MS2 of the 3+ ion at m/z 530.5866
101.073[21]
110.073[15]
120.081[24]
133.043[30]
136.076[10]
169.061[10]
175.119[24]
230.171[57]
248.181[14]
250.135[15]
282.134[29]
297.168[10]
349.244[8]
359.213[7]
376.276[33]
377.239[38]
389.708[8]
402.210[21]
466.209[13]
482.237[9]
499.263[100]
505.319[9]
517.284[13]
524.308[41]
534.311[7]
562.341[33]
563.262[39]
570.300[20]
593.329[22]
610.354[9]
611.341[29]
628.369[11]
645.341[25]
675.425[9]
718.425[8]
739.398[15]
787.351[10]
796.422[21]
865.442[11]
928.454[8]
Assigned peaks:
120.08  imm(F)
133.04  imm(C(cam))
175.12  y1
230.17  whole tag
250.14  y5-64(2+)
282.13  y5(2+)
349.24  a1
377.24  b1
402.21  y4-64
466.21  y4
499.26  y5-64
524.31  b2
563.26  y5
570.30  y6-64
593.33  b3-18
611.34  b3
739.40  b4
787.35  y8-64
796.42  b5
Leading candidate: (+229.16)-FFSQGC(+57.02)APGSM(+15.99)R (0.99)
Mods: a TMT 6/10/11-plex tag on the N-terminus, carbamidomethylation on C6 and oxidation on M11 | Calculated mass: 1588.7329 Da | Intensity explained: 66% | Backbone bonds with an ion: 8 of 11

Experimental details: The origin of the sample is Canis lupus familiaris. The sample: material: cerebrospinal fluid; multiplexed groups: intervertebral disc herniation and healthy control, with pooled internal standard. Proteins were cut into peptides with trypsin. MS instrument: Q Exactive Plus.